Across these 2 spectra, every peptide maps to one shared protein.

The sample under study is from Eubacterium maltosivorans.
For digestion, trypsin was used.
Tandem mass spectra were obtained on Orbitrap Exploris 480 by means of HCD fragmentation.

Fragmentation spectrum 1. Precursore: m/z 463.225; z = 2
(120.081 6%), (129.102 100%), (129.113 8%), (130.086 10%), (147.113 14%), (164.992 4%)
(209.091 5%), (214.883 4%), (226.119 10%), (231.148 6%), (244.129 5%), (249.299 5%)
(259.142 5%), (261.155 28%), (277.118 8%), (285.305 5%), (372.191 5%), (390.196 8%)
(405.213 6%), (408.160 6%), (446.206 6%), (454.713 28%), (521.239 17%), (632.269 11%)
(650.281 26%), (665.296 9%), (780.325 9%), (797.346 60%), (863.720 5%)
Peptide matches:
1) KFEMENK 99%
Peak labels: F immonium = 120.081, y1-18 = 129.102, y1-17 = 130.086, y1 = 147.113, y2-17 = 244.129, b2-17 = 259.142, y2 = 261.155, internal FE = 277.118, y3-18 = 372.191, y3 = 390.196, b3 = 405.213, internal FEM = 408.160, p-17^2 = 454.713, y4 = 521.239, y5-18 = 632.269, y5 = 650.281, b5 = 665.296, y6-17 = 780.325, y6 = 797.346

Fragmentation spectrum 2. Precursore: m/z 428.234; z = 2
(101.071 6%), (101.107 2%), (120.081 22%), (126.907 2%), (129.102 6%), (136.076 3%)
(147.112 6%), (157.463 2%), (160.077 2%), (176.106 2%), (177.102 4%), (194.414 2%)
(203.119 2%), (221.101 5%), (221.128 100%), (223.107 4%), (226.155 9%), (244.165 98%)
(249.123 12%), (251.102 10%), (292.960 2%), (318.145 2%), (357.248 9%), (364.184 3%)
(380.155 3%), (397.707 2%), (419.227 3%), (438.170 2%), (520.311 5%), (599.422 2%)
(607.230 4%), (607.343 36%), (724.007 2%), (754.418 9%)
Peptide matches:
1) TFSYIPK 99%
Peak labels: K immonium = 101.107, F immonium = 120.081, y1-18 = 129.102, Y immonium = 136.076, y1 = 147.112, a2 = 221.128, internal SY-28 = 223.107, y2-18 = 226.155, y2 = 244.165, b2 = 249.123, internal SY = 251.102, b3-18 = 318.145, y3 = 357.248, internal SYI = 364.184, p-18^2 = 419.227, y4 = 520.311, y5 = 607.343, y6 = 754.418

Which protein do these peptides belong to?
Phosphoserine aminotransferase (serC, A0A4P9CB50).

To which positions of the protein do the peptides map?
TFSYIPK (126-132), KFEMENK (356-362).

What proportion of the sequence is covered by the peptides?
Together they cover 14 out of 362 residues (4%).